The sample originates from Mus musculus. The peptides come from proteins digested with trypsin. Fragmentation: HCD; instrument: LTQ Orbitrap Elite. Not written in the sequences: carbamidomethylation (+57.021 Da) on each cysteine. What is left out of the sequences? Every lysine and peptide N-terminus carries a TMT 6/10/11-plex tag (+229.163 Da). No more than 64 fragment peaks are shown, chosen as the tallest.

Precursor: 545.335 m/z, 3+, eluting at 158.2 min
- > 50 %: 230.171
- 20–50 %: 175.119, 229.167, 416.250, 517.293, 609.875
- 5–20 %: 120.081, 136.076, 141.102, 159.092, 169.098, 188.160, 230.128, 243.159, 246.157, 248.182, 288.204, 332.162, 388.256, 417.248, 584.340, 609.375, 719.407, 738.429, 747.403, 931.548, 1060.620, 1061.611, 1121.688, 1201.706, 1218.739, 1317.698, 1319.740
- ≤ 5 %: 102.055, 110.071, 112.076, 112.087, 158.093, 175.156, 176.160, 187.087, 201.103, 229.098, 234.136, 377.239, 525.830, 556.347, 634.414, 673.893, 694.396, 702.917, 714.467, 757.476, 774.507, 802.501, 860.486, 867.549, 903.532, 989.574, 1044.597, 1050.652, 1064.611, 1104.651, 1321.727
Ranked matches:
- WPAYIKELR: 99%
Modified residues: only the fixed ones
Chemical formula: C73[13C]8H126N16[15N]2O17
Calculated mass: 1632.9757 Da
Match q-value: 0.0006
Measured neutral mass: 1632.983 Da
Fragment assignments:
E immonium	102.055
R-NH3 immonium	112.087
Y immonium	136.076
internal PA-CO	141.102
y1-NH3	158.093
W immonium	159.092
internal PA	169.098
y1	175.119
tag ion	230.171
y2	288.204
internal PAY	332.162
a1	388.256
b1	416.250
y3	417.248
y6^2	525.830
a3	556.347
b3	584.340
b6^2	609.375
y8^2	609.875
internal YIK	634.414
b7^2	673.893
a4	719.407
b4	747.403
y4-NH3	757.476
y4	774.507
internal PAYIK	802.501
b5	860.486
internal PAYIKE	931.548
y6	1050.652
y7	1121.688
y8-NH3	1201.706
y8	1218.739